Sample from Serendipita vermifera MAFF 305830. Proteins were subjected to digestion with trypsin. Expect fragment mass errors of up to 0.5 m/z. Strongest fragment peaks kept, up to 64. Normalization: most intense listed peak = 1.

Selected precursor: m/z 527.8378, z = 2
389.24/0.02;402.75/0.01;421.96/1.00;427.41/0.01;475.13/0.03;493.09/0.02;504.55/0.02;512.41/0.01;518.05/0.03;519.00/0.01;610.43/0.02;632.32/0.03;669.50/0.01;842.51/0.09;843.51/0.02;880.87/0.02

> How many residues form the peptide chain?
The peptide has 9 residues.

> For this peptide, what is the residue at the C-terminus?
Arginine (R).

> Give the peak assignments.
y3 at 389.24, y7++ at 421.96, y5 at 632.32, y7 at 842.51, y7 isotope at 843.51

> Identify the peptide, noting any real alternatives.
LVPLKDTIR
Chance of being right: 0.99

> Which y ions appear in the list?
y3, y5 and y7.